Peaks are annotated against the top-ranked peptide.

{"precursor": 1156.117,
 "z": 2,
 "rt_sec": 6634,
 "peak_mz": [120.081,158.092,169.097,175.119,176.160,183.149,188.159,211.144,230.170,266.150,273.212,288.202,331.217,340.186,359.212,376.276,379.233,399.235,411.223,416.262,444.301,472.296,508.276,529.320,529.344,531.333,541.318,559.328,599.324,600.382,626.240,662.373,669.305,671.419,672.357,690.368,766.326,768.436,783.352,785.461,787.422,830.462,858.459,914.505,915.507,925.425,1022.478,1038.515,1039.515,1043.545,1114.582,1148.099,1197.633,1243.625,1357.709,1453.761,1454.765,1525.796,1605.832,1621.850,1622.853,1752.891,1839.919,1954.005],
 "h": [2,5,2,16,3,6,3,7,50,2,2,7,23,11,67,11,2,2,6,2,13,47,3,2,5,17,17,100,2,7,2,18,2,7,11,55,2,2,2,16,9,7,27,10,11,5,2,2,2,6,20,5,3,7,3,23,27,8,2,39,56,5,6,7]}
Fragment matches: 175.12: y(1) +R, 288.20: y(2) +L, 416.26: y(3) +Q, 529.34: y(4) +L, 600.38: y(5) +A, 671.42: y(6) +A, 785.46: y(7) +N, 914.51: y(8) +E, 1043.55: y(9) +E, 1114.58: y(10) +A, 1243.63: y(11) +E, 1453.76: y(13) +PL, 1621.85: y(15) +PA, 1752.89: y(16) +M, 1839.92: y(17) +S, 359.21: b(1) +[TMT6plex]-E, 472.30: b(2) +L, 559.33: b(3) +S, 690.37: b(4) +M, 787.42: b(5) +P, 858.46: b(6) +A, 1197.63: b(9) +PLE, 158.09: y(1)-NH3, 399.24: y(3)-NH3, 768.44: y(7)-NH3, 541.32: b(3)-H2O, 672.36: b(4)-H2O, 331.22: a(1), 444.30: a(2), 531.33: a(3), 662.37: a(4), 830.46: a(6), 169.10: internal PA, 183.15: internal PL-CO, 211.14: internal PL, 266.15: internal PAP, 340.19: internal PLE, 379.23: internal PAPL, 411.22: internal APLE, 508.28: internal PAPLE, 669.31: internal PLEAEE, 230.17: tag ion, 915.51: y(8) iso1, 1454.77: y(13) iso1, 1622.85: y(15) iso1
Shortlist:
1) [TMT6plex]-ELSMPAPLEAEENAALQLR	99%
Monoisotopic mass: 2310.2092 Da
Matched intensity: 92%
Measured neutral mass: 2310.219 Da

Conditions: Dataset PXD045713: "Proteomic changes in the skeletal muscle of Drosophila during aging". Species of origin: Drosophila melanogaster. Sample details: run type: fraction series; strain: w1118; material: thorax (skeletal muscle), male; mixed conditions: age 1 week and 8 weeks; fraction: 10. Digestion was done with trypsin. How were the spectra acquired? On Orbitrap Fusion, using HCD.